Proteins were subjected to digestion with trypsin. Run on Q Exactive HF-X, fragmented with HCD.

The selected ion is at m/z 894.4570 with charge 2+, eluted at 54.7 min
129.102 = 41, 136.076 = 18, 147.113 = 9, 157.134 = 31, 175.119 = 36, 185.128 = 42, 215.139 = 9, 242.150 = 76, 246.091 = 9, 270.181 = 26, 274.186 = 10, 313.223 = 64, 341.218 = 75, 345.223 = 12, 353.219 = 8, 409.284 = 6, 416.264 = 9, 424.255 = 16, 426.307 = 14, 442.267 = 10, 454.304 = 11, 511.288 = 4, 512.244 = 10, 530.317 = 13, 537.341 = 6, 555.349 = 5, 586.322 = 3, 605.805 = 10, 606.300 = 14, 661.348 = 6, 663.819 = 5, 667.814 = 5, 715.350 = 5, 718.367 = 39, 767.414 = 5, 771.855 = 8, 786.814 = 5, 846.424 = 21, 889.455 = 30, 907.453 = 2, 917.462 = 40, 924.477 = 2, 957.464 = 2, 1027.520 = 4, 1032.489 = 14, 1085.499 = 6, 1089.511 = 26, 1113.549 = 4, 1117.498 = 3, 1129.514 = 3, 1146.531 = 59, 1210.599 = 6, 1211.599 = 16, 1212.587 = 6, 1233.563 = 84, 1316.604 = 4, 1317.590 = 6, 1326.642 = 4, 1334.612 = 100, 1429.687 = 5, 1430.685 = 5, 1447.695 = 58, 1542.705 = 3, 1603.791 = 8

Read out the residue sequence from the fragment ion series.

The precursor sits at m/z 894.4570 with charge 2+, so the neutral mass is 1786.899 Da.

The y ions, taken from the C-terminus, build up from water plus a proton (19.018):
y1 175.119: +156.101 = R
y2 274.186: +99.067 = V
y3 345.223: +71.037 = A
y4 416.264: +71.041 = A
y6 661.348: +245.084 = a gap, perhaps M + N
y7 718.367: +57.019 = G
y8 846.424: +128.057 = Q
y9 917.462: +71.038 = A
y10 1032.489: +115.027 = D
y11 1089.511: +57.022 = G
y12 1146.531: +57.020 = G
y13 1233.563: +87.032 = S
y14 1334.612: +101.049 = T
y15 1447.695: +113.083 = L/I
y(n) 1603.791: +156.096 = a gap, perhaps R, or G + V
Final y -> MH+: 184.12 = a gap, perhaps A + L/I

Starting from a proton (1.007), the b series reads from the N-terminus:
b2 185.128: +184.121 = a gap, perhaps A + L/I
b3 242.150: +57.022 = G
b4 341.218: +99.068 = V
b5 454.304: +113.086 = L/I
b6 555.349: +101.045 = T

Partial sequence: [184.121 Da]GVLTSGGDAQG[245.084 Da]AAVR. L = Leu or Ile.

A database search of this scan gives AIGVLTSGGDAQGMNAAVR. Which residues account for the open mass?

The gap of 184.121 is AI, calculated 184.121.
The gap of 245.084 is MN, calculated 245.083.
The peptide's calculated mass is 1786.900 Da.

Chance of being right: 99%
Fragment matches: 1334.612 y14, 1233.563 y13, 242.150 b3, 341.218 b4, 313.223 a4, 1146.531 y12, 1447.695 y15, 185.128 b2, 917.462 y9, 718.367 y7, 175.119 y1, 157.134 a2, 1089.511 y11, 270.181 internal-IGV, 846.424 y8, 1032.489 y10, 426.307 a5, 345.223 y3, 454.304 b5, 274.186 y2, 416.264 y4, 215.139 internal-LT, 246.091 internal-MN, 1603.791 y17, 1317.590 y14-NH3, 537.341 b6-H2O, 661.348 y6, 667.814 y14 2+, 715.350 y15-H2O 2+, 1430.685 y15-H2O M+1, 555.349 b6, 1429.687 y15-H2O, 1316.604 y14-H2O, 1129.514 y12-NH3, 924.477 b11-H2O